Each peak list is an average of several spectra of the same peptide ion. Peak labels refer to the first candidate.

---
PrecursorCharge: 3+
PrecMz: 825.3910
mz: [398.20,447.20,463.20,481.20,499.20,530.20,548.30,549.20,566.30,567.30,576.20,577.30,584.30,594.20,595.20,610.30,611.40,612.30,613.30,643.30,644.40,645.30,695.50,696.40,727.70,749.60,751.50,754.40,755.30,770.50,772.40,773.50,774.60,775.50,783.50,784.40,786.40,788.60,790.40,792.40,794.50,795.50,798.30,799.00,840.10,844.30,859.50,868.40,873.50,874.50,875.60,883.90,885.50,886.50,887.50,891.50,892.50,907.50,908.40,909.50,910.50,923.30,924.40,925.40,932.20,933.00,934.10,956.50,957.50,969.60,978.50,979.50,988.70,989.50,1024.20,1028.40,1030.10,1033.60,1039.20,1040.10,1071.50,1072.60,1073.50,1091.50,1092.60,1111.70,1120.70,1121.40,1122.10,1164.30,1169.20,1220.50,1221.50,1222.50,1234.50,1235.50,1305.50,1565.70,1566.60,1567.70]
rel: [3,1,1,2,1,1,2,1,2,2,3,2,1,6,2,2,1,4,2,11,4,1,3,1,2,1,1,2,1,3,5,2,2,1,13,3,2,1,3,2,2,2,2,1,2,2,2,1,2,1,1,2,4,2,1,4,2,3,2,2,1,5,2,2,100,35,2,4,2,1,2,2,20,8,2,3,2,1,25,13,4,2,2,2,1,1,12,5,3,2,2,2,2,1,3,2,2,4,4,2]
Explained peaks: [(643.30, "y5"), (772.40, "y6 +E"), (885.50, "y7 +L"), (956.50, "y8 +A"), (1071.50, "y9 +D"), (1234.50, "y10 +Y"), (1565.70, "y13 +PYA"), (783.50, "y13(2+)"), (840.10, "y14(2+) +L"), (932.20, "y16(2+) +PS"), (988.70, "y17(2+) +L"), (1039.20, "y18(2+) +T"), (1120.70, "y19(2+) +Y"), (398.20, "b3 +M(ox)SY"), (612.30, "b5 +TL"), (909.50, "b8 +PSL"), (481.20, "b4-H2O"), (594.20, "b5-H2O"), (891.50, "b8-H2O"), (907.50, "b16-H2O(2+)"), (595.20, "b5-H2O isotope"), (613.30, "b5 isotope"), (773.50, "y6 isotope"), (886.50, "y7 isotope"), (892.50, "b8-H2O isotope"), (910.50, "b8 isotope"), (957.50, "y8 isotope"), (1072.60, "y9 isotope"), (1235.50, "y10 isotope"), (1566.60, "y13 isotope")]
Best candidate: M(ox)SYTLPSLPYAYDALEPHFDK (prob. 0.99)
Modified residues: oxidation on M1
Elemental formula: C115H164N24O35S
Theoretical neutral mass: 2473.1512 Da
Share of listed intensity explained: 58%
Protein's organism: Escherichia coli

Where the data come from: The analysed material came from Escherichia coli. The technique used to fragment the peptides was CID. Fragment masses are of low resolution, good to about 0.5 m/z.